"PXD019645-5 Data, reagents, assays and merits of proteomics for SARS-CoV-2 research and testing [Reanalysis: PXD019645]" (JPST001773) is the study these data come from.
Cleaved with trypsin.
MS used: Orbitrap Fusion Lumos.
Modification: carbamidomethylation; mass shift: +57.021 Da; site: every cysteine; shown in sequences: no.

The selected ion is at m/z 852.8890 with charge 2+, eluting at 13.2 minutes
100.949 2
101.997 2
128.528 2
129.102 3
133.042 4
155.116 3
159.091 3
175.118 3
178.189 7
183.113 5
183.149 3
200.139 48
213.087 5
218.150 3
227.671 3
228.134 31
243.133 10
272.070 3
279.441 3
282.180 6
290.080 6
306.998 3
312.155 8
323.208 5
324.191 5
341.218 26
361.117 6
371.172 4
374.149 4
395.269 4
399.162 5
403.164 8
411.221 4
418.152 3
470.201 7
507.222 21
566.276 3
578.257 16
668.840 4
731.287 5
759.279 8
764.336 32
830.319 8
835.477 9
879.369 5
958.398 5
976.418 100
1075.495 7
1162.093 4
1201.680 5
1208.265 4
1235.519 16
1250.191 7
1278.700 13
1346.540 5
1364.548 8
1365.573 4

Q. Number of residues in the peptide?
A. Residues: 14.

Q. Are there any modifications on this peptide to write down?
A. The answer is no.

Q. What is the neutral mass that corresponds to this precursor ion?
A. The calculation (m/z − 1.00728) × 2 returns 1703.763 Da.

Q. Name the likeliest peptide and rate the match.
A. NLLECVPDWACEAK
Conf.: 0.99

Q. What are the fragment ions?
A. 218.15: y2; 507.22: y4; 578.26: y5; 764.34: y6; 879.37: y7; 976.42: y8; 1075.50: y9; 1235.52: y10; 1364.55: y11; 228.13: b2; 341.22: b3; 129.10: y1-H2O; 958.40: y8-H2O; 1346.54: y11-H2O; 323.21: b3-H2O; 324.19: b3-NH3; 200.14: a2; 213.09: int. PD; 243.13: int. LE; 272.07: int. EC-H2O; 290.08: int. EC; 312.16: int. VPD; 361.12: int. ACE; 403.16: int. LEC; 418.15: int. WAC; 470.20: int. PDWA; 759.28: int. PDWACE; 133.04: C(cam) immonium; 159.09: W immonium

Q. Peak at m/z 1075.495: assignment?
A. For m/z 1075.495, the assignment is y9: the last 9 residues (VPDWACEAK), charge 1+.

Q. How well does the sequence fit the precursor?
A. Since the calculated m/z is 852.8896, the error works out to -0.8 ppm.

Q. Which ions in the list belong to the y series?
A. y2, y4, y5, y6, y7, y8, y9, y10 and y11.

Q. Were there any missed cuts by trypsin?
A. Missed sites: 0.